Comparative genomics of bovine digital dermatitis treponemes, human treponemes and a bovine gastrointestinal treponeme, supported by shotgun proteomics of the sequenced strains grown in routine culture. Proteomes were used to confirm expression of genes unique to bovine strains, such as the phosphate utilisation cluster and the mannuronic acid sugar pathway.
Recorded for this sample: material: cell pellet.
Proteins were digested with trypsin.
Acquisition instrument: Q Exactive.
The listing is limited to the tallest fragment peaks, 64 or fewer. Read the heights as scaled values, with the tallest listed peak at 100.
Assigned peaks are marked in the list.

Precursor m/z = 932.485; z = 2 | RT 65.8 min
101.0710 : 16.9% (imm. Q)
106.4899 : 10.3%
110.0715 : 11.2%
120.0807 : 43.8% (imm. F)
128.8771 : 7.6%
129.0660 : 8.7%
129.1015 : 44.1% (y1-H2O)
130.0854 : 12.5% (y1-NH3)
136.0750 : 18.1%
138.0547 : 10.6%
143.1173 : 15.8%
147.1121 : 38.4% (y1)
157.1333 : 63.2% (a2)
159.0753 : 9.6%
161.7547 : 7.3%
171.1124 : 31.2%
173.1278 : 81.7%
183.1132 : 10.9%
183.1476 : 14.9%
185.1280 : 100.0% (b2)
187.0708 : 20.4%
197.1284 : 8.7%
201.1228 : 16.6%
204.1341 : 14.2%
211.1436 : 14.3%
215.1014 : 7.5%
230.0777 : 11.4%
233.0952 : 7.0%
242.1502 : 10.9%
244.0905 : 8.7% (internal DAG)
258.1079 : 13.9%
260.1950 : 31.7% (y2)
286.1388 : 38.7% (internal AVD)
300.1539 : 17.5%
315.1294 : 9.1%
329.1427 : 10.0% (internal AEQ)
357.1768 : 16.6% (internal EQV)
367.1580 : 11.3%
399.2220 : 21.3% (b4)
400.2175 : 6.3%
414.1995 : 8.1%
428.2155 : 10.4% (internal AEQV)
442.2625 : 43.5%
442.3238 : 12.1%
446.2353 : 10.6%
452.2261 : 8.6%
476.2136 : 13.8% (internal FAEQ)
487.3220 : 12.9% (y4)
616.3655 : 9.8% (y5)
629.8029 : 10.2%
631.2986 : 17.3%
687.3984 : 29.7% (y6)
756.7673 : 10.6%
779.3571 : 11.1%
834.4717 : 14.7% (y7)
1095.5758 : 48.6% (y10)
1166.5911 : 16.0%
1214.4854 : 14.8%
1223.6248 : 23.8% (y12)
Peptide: IAVDAGNGAGGFFAEQVLK (99%)
PTMs: none | Elemental formula: C84H130N22O26 | Calculated monoisotopic mass: 1862.9527 Da | Explained intensity: 52% | Bond coverage: 10 of 18 | From protein: Phosphomannomutase/phosphoglucomutase (HMPREF9195_00748, A0AA87TFE5) | Measured neutral mass: 1862.955 Da | Residues the ladder does not order: I1-A2, V3-D4, A5-N7, G8-A9, G10-F12, Q16-V17